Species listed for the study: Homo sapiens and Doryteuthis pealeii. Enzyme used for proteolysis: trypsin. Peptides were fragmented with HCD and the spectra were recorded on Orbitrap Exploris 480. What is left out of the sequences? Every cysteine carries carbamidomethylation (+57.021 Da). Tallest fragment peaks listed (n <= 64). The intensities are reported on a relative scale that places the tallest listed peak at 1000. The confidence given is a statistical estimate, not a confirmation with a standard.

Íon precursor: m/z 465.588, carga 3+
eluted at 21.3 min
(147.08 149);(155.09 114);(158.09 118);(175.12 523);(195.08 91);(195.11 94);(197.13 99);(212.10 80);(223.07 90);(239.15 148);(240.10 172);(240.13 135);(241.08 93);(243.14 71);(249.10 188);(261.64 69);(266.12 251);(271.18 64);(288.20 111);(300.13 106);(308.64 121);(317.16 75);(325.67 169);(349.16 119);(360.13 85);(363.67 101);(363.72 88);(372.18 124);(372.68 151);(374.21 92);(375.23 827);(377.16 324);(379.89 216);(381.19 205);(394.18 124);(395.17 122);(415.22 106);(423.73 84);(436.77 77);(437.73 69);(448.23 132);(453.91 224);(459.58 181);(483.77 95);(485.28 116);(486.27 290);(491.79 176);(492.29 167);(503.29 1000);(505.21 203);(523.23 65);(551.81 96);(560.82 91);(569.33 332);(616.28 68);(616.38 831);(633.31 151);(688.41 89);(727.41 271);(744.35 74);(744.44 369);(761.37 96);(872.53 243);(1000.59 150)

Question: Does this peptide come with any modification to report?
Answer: The answer is no.

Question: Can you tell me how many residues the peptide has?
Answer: Residue count: 11.

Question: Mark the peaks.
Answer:
* 175.12 = y1 +R
* 288.20 = y2 +L
* 375.23 = y3 +S
* 503.29 = y4 +Q
* 616.38 = y5 +L
* 744.44 = y6 +Q
* 872.53 = y7 +K
* 436.77 = y7(2+)
* 1000.59 = y8 +Q
* 569.33 = y9(2+) +H
* 379.89 = y9(3+)
* 395.17 = b3 +EQH
* 523.23 = b4 +Q
* 158.09 = y1-17
* 271.18 = y2-17
* 485.28 = y4-18
* 486.27 = y4-17
* 243.14 = y4-18(2+)
* 727.41 = y6-17
* 363.72 = y6-18(2+)
* 491.79 = y8-18(2+)
* 492.29 = y8-17(2+)
* 560.82 = y9-17(2+)
* 240.10 = b2-18
* 241.08 = b2-17
* 377.16 = b3-18
* 505.21 = b4-18
* 633.31 = b5-18
* 317.16 = b5-18(2+)
* 761.37 = b6-18
* 381.19 = b6-18(2+)
* 437.73 = b7-18(2+)
* 459.58 = precursor-18(3+)
* 266.12 = QH internal
* 394.18 = QHQ internal

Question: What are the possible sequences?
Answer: EQHQKQLQSLR
P(correct): 99%